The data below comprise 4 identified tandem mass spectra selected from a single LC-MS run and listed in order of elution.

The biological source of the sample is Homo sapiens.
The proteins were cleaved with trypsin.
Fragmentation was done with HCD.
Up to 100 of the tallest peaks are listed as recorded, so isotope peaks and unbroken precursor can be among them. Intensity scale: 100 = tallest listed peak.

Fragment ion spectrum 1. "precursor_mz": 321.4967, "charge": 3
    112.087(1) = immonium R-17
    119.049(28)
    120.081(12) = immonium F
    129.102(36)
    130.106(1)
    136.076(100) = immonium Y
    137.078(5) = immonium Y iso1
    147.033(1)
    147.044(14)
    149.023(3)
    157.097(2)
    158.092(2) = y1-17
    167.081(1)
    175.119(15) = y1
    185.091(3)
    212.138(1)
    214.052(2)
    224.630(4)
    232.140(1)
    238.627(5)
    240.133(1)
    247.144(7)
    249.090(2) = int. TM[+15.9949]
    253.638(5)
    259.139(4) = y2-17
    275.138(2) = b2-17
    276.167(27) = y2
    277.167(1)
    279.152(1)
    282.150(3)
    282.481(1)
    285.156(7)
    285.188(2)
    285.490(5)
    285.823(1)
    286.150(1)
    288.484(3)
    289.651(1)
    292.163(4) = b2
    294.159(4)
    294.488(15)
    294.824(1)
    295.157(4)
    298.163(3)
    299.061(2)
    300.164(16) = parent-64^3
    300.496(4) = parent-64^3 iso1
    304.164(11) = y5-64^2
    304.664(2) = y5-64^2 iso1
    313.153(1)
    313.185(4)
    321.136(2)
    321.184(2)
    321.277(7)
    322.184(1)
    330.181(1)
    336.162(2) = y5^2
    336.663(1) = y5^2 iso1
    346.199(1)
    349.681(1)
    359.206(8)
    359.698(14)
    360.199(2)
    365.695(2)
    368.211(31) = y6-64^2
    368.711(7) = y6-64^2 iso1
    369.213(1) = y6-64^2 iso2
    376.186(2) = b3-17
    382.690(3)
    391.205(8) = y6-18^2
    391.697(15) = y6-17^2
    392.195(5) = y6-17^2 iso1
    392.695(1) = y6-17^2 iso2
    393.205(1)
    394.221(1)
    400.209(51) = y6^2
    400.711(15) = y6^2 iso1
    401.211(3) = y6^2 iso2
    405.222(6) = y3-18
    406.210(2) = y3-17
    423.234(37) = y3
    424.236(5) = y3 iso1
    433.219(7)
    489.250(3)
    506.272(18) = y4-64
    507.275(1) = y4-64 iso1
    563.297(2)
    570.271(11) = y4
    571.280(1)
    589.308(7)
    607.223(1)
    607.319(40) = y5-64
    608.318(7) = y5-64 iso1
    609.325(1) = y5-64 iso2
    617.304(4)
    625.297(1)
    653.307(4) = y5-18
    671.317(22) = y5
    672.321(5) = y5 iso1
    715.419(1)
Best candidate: YKTM[+15.9949]FTR (99%)
Elemental formula: C43H67N11O12S
Taxon: Homo sapiens

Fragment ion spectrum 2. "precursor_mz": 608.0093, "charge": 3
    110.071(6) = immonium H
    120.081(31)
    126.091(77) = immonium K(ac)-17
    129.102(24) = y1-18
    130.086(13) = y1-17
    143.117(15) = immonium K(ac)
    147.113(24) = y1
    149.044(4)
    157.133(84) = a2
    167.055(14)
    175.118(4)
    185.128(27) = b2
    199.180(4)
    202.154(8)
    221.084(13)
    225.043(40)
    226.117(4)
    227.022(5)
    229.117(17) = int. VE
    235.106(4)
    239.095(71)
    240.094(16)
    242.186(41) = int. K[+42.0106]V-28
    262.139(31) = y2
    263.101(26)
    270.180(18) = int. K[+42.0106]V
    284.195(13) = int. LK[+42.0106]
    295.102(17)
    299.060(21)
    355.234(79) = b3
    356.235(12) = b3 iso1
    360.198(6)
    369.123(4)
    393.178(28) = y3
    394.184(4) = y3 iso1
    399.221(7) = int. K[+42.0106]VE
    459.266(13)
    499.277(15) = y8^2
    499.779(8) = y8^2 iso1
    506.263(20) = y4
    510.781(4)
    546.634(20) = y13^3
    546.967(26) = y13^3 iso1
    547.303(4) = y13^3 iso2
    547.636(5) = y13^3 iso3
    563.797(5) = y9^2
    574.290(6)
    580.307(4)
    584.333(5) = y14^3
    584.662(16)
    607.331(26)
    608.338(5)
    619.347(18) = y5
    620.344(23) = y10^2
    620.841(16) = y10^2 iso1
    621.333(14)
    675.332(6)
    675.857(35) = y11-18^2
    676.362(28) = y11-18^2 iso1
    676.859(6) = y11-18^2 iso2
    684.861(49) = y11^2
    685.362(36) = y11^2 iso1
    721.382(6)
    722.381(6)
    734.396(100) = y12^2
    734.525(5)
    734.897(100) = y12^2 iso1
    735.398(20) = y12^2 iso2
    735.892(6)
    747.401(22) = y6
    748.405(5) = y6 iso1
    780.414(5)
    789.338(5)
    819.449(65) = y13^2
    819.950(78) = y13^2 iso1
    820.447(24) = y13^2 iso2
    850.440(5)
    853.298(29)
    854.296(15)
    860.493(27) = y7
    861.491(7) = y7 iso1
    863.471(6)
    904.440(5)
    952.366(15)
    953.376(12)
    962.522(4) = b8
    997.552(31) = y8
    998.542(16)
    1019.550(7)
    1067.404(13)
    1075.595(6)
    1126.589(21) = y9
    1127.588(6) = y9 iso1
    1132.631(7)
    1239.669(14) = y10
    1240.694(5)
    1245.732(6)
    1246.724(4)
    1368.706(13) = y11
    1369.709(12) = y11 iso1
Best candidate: ALK[+42.0106]VEIEHLQLLMDK (99%)
Elemental formula: C82H140N20O24S
Taxon: Homo sapiens

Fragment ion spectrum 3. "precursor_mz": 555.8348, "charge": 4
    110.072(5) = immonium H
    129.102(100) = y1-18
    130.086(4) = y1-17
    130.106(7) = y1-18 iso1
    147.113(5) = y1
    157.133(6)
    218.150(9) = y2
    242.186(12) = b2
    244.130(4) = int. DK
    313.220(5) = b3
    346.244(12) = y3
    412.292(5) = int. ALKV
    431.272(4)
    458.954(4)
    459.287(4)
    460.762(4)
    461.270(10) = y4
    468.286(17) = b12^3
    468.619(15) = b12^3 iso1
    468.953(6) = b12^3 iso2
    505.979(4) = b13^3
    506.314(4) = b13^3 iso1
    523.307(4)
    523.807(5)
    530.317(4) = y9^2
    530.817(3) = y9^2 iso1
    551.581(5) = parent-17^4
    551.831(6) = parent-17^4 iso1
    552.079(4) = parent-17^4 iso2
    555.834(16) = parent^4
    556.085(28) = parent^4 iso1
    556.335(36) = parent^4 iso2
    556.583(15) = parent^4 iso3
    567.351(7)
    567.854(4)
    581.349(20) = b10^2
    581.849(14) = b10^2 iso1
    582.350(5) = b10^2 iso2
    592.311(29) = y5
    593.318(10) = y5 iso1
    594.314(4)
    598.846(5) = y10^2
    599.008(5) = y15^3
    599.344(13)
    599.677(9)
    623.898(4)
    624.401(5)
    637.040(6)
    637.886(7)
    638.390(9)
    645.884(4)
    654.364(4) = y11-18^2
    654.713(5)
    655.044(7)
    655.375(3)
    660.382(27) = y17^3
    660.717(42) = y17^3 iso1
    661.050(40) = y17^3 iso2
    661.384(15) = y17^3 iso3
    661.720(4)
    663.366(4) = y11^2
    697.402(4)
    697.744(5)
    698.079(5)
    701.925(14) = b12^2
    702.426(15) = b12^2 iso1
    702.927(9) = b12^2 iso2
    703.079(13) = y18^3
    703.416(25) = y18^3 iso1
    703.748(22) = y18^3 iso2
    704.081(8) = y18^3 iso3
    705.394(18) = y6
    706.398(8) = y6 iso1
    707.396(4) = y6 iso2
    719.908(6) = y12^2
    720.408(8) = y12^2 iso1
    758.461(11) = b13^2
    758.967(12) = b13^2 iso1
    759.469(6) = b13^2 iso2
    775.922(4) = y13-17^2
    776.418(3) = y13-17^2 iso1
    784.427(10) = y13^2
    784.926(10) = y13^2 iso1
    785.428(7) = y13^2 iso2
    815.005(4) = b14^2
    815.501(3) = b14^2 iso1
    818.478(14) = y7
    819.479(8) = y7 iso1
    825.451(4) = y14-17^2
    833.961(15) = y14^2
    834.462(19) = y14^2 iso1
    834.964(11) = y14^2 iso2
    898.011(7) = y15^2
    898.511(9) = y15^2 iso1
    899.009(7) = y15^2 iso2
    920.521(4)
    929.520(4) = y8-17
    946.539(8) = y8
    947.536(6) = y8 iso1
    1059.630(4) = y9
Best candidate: LKALKVEIEHLQLLMDKAK (99%)
Elemental formula: C101H178N26O27S
Taxon: Homo sapiens

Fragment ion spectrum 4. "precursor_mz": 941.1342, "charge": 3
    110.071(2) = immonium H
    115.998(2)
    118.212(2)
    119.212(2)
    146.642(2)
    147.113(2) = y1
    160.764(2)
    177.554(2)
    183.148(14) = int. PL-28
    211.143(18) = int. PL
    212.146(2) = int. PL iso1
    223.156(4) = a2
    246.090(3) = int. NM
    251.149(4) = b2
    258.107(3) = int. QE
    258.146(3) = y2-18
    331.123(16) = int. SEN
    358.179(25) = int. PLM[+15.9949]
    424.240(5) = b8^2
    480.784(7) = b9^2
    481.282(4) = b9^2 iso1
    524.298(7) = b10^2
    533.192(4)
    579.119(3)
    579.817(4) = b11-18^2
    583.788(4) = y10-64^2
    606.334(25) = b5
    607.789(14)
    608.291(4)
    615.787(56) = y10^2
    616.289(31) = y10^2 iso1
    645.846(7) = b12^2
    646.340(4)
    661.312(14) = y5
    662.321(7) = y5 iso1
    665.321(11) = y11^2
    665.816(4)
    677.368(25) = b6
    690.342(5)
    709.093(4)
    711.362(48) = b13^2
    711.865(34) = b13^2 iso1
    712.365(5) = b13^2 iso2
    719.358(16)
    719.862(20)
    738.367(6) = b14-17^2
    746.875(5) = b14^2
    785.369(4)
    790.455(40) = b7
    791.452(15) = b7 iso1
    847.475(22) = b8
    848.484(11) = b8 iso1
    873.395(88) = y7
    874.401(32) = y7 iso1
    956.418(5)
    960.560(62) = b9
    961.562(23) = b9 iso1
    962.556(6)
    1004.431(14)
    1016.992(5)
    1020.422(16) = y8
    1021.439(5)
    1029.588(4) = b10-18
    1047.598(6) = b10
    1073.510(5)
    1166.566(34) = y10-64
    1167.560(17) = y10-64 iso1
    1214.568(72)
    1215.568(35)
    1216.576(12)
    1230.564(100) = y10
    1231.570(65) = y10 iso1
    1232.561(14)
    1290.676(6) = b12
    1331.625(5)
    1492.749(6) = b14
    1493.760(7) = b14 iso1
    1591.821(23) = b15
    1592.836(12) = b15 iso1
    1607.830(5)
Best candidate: HIQQVALGISENMAVPLM[+15.9949]PDQQEEK (99%)
Elemental formula: C120H197N33O41S2
Taxon: Homo sapiens